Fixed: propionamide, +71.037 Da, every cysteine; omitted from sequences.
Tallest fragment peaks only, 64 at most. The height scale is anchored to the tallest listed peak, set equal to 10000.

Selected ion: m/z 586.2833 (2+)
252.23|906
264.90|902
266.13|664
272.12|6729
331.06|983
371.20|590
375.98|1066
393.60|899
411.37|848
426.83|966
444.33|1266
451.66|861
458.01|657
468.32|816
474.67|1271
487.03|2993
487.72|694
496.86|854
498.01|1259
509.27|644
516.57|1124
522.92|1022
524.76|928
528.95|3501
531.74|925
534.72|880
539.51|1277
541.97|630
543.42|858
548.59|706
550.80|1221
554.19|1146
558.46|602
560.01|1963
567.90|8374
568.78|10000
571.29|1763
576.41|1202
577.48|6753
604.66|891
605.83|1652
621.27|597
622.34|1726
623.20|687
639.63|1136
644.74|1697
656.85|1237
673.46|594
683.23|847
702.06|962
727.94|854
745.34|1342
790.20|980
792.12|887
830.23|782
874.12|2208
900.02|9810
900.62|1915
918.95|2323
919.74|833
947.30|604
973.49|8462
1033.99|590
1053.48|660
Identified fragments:
y2	272.12
y4	444.33
y7	745.34
y9	973.49
prec-18^2	577.48
Best hit: VVVEDDAGDPR
Conf.: 99%
Chemical formula: C48H78N14O20
Calculated mass: 1170.5517 Da
Mass error: +0.3 ppm
Matched intensity: 21%
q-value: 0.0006
Protein match: Branched-chain amino acid ABC transporter substrate-binding protein (Defa_22120, A0ABQ0EA89)
Residues: 69-79
Species: Desulfovibrio falkowii

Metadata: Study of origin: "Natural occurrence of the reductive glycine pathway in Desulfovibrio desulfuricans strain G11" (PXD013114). Biological source: Desulfovibrio falkowii. Proteins were proteolysed with trypsin. These are CID spectra acquired on LTQ Orbitrap. Expect fragment mass errors of up to 0.5 m/z.